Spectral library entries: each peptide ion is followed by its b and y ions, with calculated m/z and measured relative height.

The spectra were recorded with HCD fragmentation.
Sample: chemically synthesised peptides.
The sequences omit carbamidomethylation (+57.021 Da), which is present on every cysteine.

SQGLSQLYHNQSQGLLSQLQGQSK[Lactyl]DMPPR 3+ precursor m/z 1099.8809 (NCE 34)
(175.119,48) <y1>
(216.098,39) <b2>
(272.172,35) <y2>
(273.119,37) <b3>
(369.224,100) <y3>
(386.203,16) <b4>
(500.265,70) <y4>
(615.292,9) <y5>
(764.861,12) <b14²⁺>
(815.408,13) <y6>
(821.403,7) <b15²⁺>
(877.441,9) <b8>
(902.440,29) <y7>
(1087.520,95) <y9>
(1215.579,68) <y10>
(1256.602,16) <b11>
(1328.663,40) <y11>
(1456.720,13) <y25²⁺>
(1456.721,13) <y12>
(1528.714,7) <b14>
(1543.753,25) <y13>
(1641.798,9) <b15>
(1656.837,11) <y14>

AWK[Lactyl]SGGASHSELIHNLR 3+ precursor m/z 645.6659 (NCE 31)
(175.119,21) <y1>
(270.156,3) <y4²⁺>
(288.203,2) <y2>
(330.161,8) <b6²⁺>
(402.246,8) <y3>
(521.241,1) <b10²⁺>
(539.305,25) <y4>
(559.807,12) <y9²⁺>
(585.762,2) <b11²⁺>
(603.323,14) <y10²⁺>
(638.841,9) <y11²⁺>
(652.389,14) <y5>
(659.315,2) <b6>
(667.352,7) <y12²⁺>
(695.863,31) <y13²⁺>
(739.379,100) <y14²⁺>
(765.473,4) <y6>
(767.376,3) <b14²⁺>
(824.397,3) <b15²⁺>
(839.437,24) <y15²⁺>
(894.516,14) <y7>
(981.548,19) <y8>
(1118.607,3) <y9>
(1205.639,4) <y10>
(1390.719,1) <y13>

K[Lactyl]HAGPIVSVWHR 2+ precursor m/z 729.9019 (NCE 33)
(175.119,46) <y1>
(312.178,5) <y2>
(338.182,100) <b2>
(409.219,26) <b3>
(466.241,4) <b4>
(498.257,5) <y3>
(597.326,4) <y4>
(629.844,13) <y11²⁺>
(676.378,4) <b6>
(684.358,8) <y5>
(783.426,7) <y6>
(993.563,19) <y8>
(1050.584,48) <y9>
(1121.621,68) <y10>

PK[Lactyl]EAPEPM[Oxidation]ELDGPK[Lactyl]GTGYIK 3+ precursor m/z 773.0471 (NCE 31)
(147.113,43) <y1>
(260.197,22) <y2>
(298.176,40) <b2>
(411.206,30) <b7²⁺>
(423.260,6) <y3>
(427.219,30) <b3>
(468.263,22) <y8²⁺>
(480.282,19) <y4>
(484.723,2) <b8²⁺>
(496.774,6) <y9²⁺>
(498.256,64) <b4>
(595.309,17) <b5>
(605.787,1) <b10²⁺>
(610.830,3) <y11²⁺>
(638.351,41) <y6>
(724.351,100) <b6>
(740.337,3) <b13²⁺>
(797.395,12) <y14²⁺>
(821.404,5) <b7>
(838.467,15) <y7>
(840.395,2) <b14²⁺>
(910.443,4) <y16²⁺>
(935.520,12) <y8>
(968.439,24) <b8>
(992.541,51) <y9>
(1097.482,9) <b9>
(1107.568,50) <y10>
(1210.566,1) <b10>
(1220.652,7) <y11>
(1325.593,7) <b11>
(1349.695,4) <y12>

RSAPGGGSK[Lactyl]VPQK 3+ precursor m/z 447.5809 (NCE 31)
(147.113,34) <y1>
(158.092,7) <b3²⁺>
(186.616,2) <y3²⁺>
(206.619,5) <b4²⁺>
(236.150,4) <y4²⁺>
(263.640,9) <b6²⁺>
(275.171,11) <y2>
(292.151,12) <b7²⁺>
(315.178,51) <b3>
(335.667,2) <b8²⁺>
(336.208,7) <y5²⁺>
(372.224,100) <y3>
(379.724,6) <y6²⁺>
(408.235,1) <y7²⁺>
(435.725,1) <b9²⁺>
(469.252,35) <b5>
(471.293,42) <y4>
(485.259,2) <b10²⁺>
(513.783,1) <y10²⁺>
(526.273,22) <b6>
(583.295,22) <b7>
(597.815,3) <b12²⁺>
(671.409,13) <y5>
(758.441,26) <y6>
(815.462,4) <y7>
(870.443,15) <b9>
(872.484,4) <y8>
(929.505,6) <y9>
(969.511,6) <b10>

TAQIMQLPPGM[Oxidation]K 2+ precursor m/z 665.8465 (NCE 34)
(147.113,23) <y1>
(294.148,1) <y2>
(448.222,71) <y4>
(545.275,1) <y5>
(658.359,100) <y6>
(673.334,13) <b6>
(883.471,4) <b8>
(980.523,1) <b9>

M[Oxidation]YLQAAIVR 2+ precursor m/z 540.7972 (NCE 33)
(175.119,21) <y1>
(274.187,9) <y2>
(311.106,39) <b2>
(329.206,1) <y6²⁺>
(387.271,9) <y3>
(424.190,33) <b3>
(458.309,24) <y4>
(529.346,53) <y5>
(552.249,2) <b4>
(623.286,8) <b5>
(657.404,100) <y6>
(694.323,1) <b6>
(770.488,96) <y7>
(933.552,19) <y8>

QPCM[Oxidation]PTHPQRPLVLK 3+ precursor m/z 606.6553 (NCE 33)
(147.113,57) <y1>
(226.119,7) <b2>
(260.197,22) <y2>
(475.811,54) <y8²⁺>
(544.340,35) <y9²⁺>
(569.402,8) <y5>
(594.864,5) <y10²⁺>
(643.391,59) <y11²⁺>
(716.908,10) <y12²⁺>
(950.615,100) <y8>
(1087.673,7) <y9>

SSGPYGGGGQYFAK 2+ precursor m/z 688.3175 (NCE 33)
(147.113,19) <y1>
(218.150,17) <y2>
(365.218,18) <y3>
(528.282,21) <y4>
(572.775,17) <y11²⁺>
(601.285,6) <y12²⁺>
(770.383,7) <y7>
(827.405,35) <y8>
(884.426,100) <y9>
(1047.489,37) <y10>

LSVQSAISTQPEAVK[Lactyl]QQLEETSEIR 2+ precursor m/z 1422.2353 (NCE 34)
(175.119,23) <y1>
(201.123,15) <b2>
(288.203,30) <y2>
(504.278,23) <y4>
(586.320,39) <b6>
(605.325,28) <y5>
(699.404,17) <b7>
(734.368,27) <y6>
(863.411,39) <y7>
(976.495,34) <y8>
(1104.553,19) <y9>
(1232.612,28) <y10>
(1432.728,43) <y11>
(1602.833,13) <y13>
(1828.929,100) <y15>

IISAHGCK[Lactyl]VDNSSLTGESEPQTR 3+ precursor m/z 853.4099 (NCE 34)
(175.119,85) <y1>
(227.175,79) <b2>
(314.207,17) <b3>
(501.278,97) <y4>
(717.353,71) <y6>
(846.395,29) <y7>
(903.417,100) <y8>
(1004.464,85) <y9>
(1117.548,37) <y10>
(1204.580,17) <y11>
(1405.655,16) <y13>